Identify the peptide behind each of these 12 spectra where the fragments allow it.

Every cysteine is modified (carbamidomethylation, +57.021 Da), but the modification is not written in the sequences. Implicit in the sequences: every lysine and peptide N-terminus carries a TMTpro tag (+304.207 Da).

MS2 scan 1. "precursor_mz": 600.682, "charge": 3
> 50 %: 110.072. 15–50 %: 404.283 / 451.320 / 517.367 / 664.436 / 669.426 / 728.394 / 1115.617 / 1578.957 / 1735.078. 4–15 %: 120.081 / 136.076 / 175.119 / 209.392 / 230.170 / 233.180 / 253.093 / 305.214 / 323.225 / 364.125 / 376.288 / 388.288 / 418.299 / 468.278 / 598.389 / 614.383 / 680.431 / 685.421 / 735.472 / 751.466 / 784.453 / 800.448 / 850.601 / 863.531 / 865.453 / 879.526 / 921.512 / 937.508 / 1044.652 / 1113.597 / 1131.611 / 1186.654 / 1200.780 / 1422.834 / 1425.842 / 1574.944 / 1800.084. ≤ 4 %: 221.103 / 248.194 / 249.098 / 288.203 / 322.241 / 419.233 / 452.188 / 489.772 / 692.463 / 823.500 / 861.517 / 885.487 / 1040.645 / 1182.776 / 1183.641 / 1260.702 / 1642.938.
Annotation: imm H = 110.072 | imm F = 120.081 | intact tag = 305.214 | a1 = 376.288 | b1 = 404.283 | y1 = 451.320 | b2 = 517.367 | y2 = 598.389 | b3 = 664.436 | y3 = 669.426 | b4 = 735.472 | y4 = 784.453 | b5 = 863.531 | y5 = 937.508 | b7-18 = 1113.597 | b7 = 1131.611
Possible identities: {"VLFAQH(ox)DAFK": 0.60}
Precursor neutral mass: 1799.024 Da

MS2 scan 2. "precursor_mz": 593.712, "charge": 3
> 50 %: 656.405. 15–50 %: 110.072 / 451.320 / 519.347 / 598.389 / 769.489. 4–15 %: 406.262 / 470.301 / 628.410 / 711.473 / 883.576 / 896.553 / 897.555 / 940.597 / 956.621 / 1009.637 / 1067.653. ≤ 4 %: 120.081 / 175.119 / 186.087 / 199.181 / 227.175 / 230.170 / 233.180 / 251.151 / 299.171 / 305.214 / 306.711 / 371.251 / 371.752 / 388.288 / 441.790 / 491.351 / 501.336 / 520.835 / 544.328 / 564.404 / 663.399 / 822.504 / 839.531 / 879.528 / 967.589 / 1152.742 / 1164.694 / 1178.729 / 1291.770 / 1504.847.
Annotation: imm H = 110.072 | imm F = 120.081 | GQ internal = 186.087 | LL-28 internal = 199.181 | LL internal = 227.175 | LH internal = 251.151 | LGQ internal = 299.171 | intact tag = 305.214 | b1 = 406.262 | b5^2+ = 441.790 | y1 = 451.320 | b6^2+ = 470.301 | a2 = 491.351 | b2-18 = 501.336 | b2 = 519.347 | y2 = 598.389 | a3 = 628.410 | b3 = 656.405 | y3 = 711.473 | b4 = 769.489 | y4-17 = 822.504 | y4 = 839.531 | y5-17 = 879.528 | y5 = 896.553 | y5 isotope = 897.555 | y6 = 1009.637 | b7 = 1067.653
Possible identities: {"TLHLLGQIFK at M+1": 0.99}
Protein: Leucine-rich PPR motif-containing protein, mitochondrial (LRPPRC, A0A9F2NB06); Precursor neutral mass: 1778.114 Da (M+1 peak)

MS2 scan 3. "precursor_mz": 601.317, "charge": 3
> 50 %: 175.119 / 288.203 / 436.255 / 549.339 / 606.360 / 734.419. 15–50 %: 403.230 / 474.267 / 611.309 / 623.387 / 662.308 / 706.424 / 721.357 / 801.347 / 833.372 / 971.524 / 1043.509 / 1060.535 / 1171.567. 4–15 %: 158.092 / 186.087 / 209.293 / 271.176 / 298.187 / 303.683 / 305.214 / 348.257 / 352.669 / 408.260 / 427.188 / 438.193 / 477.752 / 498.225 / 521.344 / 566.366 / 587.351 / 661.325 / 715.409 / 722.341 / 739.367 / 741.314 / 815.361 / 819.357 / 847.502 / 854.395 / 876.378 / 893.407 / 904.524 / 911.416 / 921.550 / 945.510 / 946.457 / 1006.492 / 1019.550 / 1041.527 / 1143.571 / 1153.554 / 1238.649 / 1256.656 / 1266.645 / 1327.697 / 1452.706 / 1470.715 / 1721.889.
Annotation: y1-17 = 158.092 | y1 = 175.119 | GQ internal = 186.087 | y2-17 = 271.176 | y2 = 288.203 | intact tag = 305.214 | a1 = 408.260 | y3 = 427.188 | b1 = 436.255 | y4 = 498.225 | a2 = 521.344 | b2 = 549.339 | b3 = 606.360 | y5 = 611.309 | a4 = 706.424 | y6-18 = 721.357 | y6-17 = 722.341 | b4 = 734.419 | y6 = 739.367 | b5 = 847.502 | y7 = 854.395
Possible identities: {"MLGQLTDQLADLR plus an aluminium ion in place of three protons (+23.958 Da), site not determined": 0.90}
Protein: Vinculin (VCL, A0A9F2N7E9); Precursor neutral mass: 1800.929 Da

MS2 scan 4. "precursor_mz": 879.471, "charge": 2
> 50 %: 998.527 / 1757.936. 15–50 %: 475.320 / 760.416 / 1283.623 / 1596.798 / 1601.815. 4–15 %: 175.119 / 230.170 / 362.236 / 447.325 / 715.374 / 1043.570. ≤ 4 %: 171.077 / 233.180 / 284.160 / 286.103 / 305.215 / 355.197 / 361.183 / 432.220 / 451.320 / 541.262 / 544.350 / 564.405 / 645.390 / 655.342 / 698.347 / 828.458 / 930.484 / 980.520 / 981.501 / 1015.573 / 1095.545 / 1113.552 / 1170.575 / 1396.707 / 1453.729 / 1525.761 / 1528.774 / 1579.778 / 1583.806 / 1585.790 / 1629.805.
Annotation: P(ox)G internal = 171.077 | y1 = 175.119 | LP(ox)G internal = 284.160 | P(ox)GD internal = 286.103 | intact tag = 305.215 | P(ox)GLA internal = 355.197 | y3 = 361.183 | b1 = 362.236 | y4 = 432.220 | a2 = 447.325 | b2 = 475.320 | P(ox)GLAGE internal = 541.262 | b4 = 645.390 | y7-17 = 698.347 | y7 = 715.374 | b5 = 760.416 | y8 = 828.458 | b7 = 930.484 | y10-18 = 980.520 | y10-17 = 981.501 | y10 = 998.527 | a8 = 1015.573 | b8 = 1043.570 | y11-18 = 1095.545 | y11 = 1113.552 | y12 = 1170.575 | y13 = 1283.623 | y14 = 1396.707 | precursor = 1757.936
Possible identities: {"GLP(ox)GDP(ox)GLP(ox)GLAGER": 0.75}
Precursor neutral mass: 1756.927 Da

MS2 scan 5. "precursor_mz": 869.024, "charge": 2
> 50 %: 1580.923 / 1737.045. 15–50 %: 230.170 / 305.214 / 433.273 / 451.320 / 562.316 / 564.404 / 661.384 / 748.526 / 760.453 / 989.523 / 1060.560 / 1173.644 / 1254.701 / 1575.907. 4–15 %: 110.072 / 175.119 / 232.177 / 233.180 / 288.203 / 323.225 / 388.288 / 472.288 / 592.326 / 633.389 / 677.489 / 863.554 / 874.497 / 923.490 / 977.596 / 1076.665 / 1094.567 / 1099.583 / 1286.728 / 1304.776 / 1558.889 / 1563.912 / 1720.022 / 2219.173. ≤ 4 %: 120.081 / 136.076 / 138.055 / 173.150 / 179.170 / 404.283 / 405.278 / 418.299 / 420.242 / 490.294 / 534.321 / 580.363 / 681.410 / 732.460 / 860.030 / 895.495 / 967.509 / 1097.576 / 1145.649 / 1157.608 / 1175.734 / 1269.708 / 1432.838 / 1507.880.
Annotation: intact tag = 305.214 | a1 = 405.278 | b1 = 433.273 | y1 = 451.320 | a2 = 534.321 | b2 = 562.316 | y2 = 564.404 | a3 = 633.389 | b3 = 661.384 | y3 = 677.489 | a4 = 732.460 | y4 = 748.526 | b4 = 760.453 | y5 = 863.554 | b5 = 874.497 | y6 = 977.596 | b6 = 989.523 | b7 = 1060.560 | y7 = 1076.665 | a8 = 1145.649 | b8 = 1173.644 | y8 = 1175.734 | b9-17 = 1269.708 | b9 = 1286.728 | y9 = 1304.776 | precursor = 1737.045
Possible identities: {"QQ(deam)VVNDALLK": 0.99}
Protein: ATP synthase peripheral stalk subunit OSCP, mitochondrial (ATP5PO, A0A9F2MVE1); Precursor neutral mass: 1736.033 Da

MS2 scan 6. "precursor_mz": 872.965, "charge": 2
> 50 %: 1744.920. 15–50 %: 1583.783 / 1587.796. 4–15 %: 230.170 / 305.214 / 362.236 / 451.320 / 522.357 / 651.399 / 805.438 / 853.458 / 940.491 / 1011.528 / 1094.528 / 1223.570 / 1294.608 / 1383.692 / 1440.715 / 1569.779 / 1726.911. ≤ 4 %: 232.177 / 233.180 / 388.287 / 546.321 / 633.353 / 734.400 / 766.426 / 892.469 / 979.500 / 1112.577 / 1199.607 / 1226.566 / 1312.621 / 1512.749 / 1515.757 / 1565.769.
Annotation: intact tag = 305.214 | b1 = 362.236 | y1 = 451.320 | y2 = 522.357 | b3 = 546.321 | b4 = 633.353 | y3 = 651.399 | b5 = 734.400 | y4 = 766.426 | b6 = 805.438 | y5 = 853.458 | b7 = 892.469 | y6 = 940.491 | b8 = 979.500 | y7 = 1011.528 | b9 = 1094.528 | y8 = 1112.577 | y9 = 1199.607 | b10 = 1223.570 | b11 = 1294.608 | y11 = 1383.692 | precursor = 1744.920
Possible identities: {"GPSSTASSN(deam)EAK": 0.99}
Protein: LIM domain-containing protein 2 (LIMD2, A0A9F2QW75); Precursor neutral mass: 1743.915 Da

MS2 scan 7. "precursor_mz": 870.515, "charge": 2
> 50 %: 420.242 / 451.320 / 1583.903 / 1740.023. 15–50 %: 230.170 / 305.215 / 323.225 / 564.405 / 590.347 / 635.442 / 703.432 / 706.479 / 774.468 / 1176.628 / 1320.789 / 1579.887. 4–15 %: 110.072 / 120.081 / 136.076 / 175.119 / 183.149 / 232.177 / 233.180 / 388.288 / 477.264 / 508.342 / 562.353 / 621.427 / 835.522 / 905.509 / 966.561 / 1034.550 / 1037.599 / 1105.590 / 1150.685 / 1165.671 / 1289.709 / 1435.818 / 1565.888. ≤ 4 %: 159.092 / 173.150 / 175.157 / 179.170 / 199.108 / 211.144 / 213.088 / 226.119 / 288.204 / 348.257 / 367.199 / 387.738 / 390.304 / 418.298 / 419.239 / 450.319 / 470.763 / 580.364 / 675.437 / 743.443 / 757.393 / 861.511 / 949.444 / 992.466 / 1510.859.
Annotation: intact tag = 305.215 | b1 = 420.242 | y1 = 451.320 | b2 = 477.264 | a3 = 562.353 | y2 = 564.405 | b3 = 590.347 | y3 = 635.442 | a4 = 675.437 | b4 = 703.432 | y4 = 706.479 | b5 = 774.468 | y5 = 835.522 | precursor-18^2+ = 861.511 | b6 = 905.509 | y6 = 966.561 | b7 = 1034.550 | y7 = 1037.599 | b8 = 1105.590 | y8 = 1150.685 | b9 = 1176.628 | b10 = 1289.709 | y10 = 1320.789 | precursor = 1740.023
Possible identities: {"N(deam)GIIAMEAALK": 0.99}
Protein: Ferritin (LOC103068100, A0A9F2R4C7); Precursor neutral mass: 1739.015 Da

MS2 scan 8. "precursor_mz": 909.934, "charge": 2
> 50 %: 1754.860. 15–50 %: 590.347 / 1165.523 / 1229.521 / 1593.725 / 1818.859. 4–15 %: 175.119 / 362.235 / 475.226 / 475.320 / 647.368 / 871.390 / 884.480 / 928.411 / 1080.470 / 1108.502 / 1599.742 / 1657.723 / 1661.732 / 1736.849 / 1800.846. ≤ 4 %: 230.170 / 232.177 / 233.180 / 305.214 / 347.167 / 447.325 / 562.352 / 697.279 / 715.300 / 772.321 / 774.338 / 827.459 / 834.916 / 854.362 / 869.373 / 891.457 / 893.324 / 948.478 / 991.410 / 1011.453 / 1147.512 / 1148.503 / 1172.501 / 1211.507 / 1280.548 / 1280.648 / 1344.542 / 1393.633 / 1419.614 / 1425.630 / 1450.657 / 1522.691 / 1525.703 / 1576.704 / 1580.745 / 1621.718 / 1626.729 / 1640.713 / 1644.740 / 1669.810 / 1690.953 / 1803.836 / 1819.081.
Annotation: y1 = 175.119 | intact tag = 305.214 | y3 = 347.167 | b1 = 362.235 | a2 = 447.325 | y4 = 475.226 | b2 = 475.320 | a3 = 562.352 | b3 = 590.347 | b4 = 647.368 | y7 = 774.338 | b6-64 = 827.459 | y8-17 = 854.362 | y8 = 871.390 | b7-64 = 884.480 | b6 = 891.457 | y9 = 928.411 | b7 = 948.478 | y10-64 = 1011.453 | y11-64 = 1108.502 | y12-64 = 1165.523 | y11 = 1172.501 | y12-18 = 1211.507 | y12 = 1229.521 | y13-64 = 1280.548 | b11-64 = 1280.648 | y13 = 1344.542 | y14-64 = 1393.633 | b14-64 = 1580.745 | b14-18 = 1626.729 | b14 = 1644.740 | precursor = 1818.859
Possible identities: {"GLDGPM(ox)GPP(ox)GEQGDR": 0.60, "GLDGP(ox)MGPP(ox)GEQGDR": 0.10}
Same sequence; the site is what is uncertain.
Precursor neutral mass: 1817.853 Da

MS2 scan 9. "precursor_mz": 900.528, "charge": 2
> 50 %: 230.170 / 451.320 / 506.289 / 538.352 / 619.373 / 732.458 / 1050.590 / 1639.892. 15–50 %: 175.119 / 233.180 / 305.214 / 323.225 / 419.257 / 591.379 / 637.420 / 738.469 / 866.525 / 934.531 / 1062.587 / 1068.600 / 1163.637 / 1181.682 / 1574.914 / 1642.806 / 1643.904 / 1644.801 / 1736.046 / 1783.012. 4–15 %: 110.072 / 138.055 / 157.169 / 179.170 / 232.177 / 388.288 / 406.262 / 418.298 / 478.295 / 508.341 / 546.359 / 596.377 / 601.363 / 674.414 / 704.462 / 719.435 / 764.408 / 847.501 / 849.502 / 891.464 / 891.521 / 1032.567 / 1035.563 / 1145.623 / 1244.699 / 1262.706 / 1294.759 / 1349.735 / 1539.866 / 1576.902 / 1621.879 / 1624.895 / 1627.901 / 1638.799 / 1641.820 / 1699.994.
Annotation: intact tag = 305.214 | b1 = 419.257 | y1 = 451.320 | a2 = 478.295 | b2 = 506.289 | y2 = 538.352 | a3 = 591.379 | b3-18 = 601.363 | b3 = 619.373 | y3 = 637.420 | a4 = 704.462 | b4 = 732.458 | y4 = 738.469 | y5-17 = 849.502 | y5 = 866.525 | precursor-18^2+ = 891.521 | b5 = 934.531 | y6-18 = 1050.590 | b6 = 1062.587 | y6 = 1068.600 | b7-18 = 1145.623 | b7 = 1163.637 | y7 = 1181.682 | b8-18 = 1244.699 | b8 = 1262.706 | y8 = 1294.759 | b9 = 1349.735
Possible identities: {"NSILW(ox)QTVSK": 0.90}
Protein: Titin (TTN, A0A9F5I8Y1); Precursor neutral mass: 1799.041 Da

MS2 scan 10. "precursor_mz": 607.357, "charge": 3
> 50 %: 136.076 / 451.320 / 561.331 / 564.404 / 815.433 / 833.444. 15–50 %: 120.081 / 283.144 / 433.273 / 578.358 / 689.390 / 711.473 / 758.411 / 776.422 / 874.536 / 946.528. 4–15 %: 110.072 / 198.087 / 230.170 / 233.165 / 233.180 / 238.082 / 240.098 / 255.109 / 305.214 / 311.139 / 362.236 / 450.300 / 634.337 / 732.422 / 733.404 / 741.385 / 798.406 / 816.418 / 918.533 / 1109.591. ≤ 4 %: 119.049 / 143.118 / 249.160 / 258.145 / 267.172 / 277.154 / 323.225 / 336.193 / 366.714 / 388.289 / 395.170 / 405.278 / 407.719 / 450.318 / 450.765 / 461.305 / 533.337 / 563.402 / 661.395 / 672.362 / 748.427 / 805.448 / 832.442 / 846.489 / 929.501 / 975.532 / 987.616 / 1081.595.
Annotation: imm F = 120.081 | imm Y = 136.076 | LY-28 internal = 249.160 | SGL internal = 258.145 | LY internal = 277.154 | YF-28 internal = 283.144 | intact tag = 305.214 | YF internal = 311.139 | b1 = 362.236 | a2 = 405.278 | b2 = 433.273 | y1 = 451.320 | a3 = 533.337 | b3 = 561.331 | y2 = 564.404 | a4 = 661.395 | b4-17 = 672.362 | b4 = 689.390 | y3 = 711.473 | a5 = 748.427 | b5-18 = 758.411 | b5 = 776.422 | a6 = 805.448 | b6-18 = 815.433 | b6-17 = 816.418 | b6 = 833.444 | y4 = 874.536 | a7 = 918.533 | b7-17 = 929.501 | b7 = 946.528 | y5 = 987.616 | a8 = 1081.595 | b8 = 1109.591
Possible identities: {"GAQQSGLYFIK": 0.99}
Protein: Fibrinogen gamma chain (FGG, A0A9F3QUW8); Precursor neutral mass: 1819.049 Da

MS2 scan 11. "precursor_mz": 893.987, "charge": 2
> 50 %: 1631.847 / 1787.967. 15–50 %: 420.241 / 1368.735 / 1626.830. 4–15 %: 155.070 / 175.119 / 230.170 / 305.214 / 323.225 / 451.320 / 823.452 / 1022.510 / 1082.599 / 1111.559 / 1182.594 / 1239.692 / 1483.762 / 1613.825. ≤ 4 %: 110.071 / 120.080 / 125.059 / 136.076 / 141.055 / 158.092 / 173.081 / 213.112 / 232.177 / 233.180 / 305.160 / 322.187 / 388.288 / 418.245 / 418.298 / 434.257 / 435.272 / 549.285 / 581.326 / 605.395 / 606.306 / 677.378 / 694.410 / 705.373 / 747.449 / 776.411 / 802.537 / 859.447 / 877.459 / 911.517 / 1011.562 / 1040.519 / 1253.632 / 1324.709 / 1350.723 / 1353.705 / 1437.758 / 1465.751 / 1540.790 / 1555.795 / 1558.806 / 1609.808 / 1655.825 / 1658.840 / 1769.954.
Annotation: imm F = 120.080 | imm Y = 136.076 | y1-17 = 158.092 | y1 = 175.119 | y2-17 = 305.160 | intact tag = 305.214 | y2 = 322.187 | y3-17 = 418.245 | b1 = 420.241 | y3 = 435.272 | b2 = 549.285 | b3 = 606.306 | a4 = 677.378 | b4 = 705.373 | y7 = 747.449 | b5 = 776.411 | b6-18 = 859.447 | b6 = 877.459 | y9 = 1011.562 | b7-18 = 1022.510 | b7 = 1040.519 | y10 = 1082.599 | b8 = 1111.559 | b9 = 1182.594 | b10 = 1253.632
Possible identities: {"N(deam)EGVATYAAAVLFR": 0.99}
Protein: Catenin beta-1 (CTNNB1, A0A9F2Q4H9); Precursor neutral mass: 1785.959 Da

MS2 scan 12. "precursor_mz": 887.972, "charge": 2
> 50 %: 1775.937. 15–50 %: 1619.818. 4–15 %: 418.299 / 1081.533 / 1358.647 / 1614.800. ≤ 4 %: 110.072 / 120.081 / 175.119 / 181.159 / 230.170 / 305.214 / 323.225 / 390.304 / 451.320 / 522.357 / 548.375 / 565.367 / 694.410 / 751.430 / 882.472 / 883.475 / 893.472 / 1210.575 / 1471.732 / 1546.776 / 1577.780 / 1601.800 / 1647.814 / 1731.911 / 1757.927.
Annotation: imm F = 120.081 | y1 = 175.119 | intact tag = 305.214 | a1 = 390.304 | b1 = 418.299 | b2 = 565.367 | b3 = 694.410 | b4 = 751.430 | b5 = 882.472 | b5 isotope = 883.475
Possible identities: {"IFEGMPVTFICR at M+1": 0.90}
Protein: Palladin (PALLD, A0A9F2WBI8); Precursor neutral mass: 1773.929 Da (M+1 peak)

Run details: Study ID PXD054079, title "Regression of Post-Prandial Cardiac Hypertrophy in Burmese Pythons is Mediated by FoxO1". Organism: Python bivittatus. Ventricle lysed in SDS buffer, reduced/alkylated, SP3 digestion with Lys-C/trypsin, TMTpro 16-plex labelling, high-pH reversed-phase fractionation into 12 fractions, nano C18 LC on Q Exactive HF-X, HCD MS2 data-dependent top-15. Proteolysis was carried out with trypsin. Instrument | Q Exactive HF-X. Fragment peaks have been charge-reduced to 1+ wherever their charge could be determined.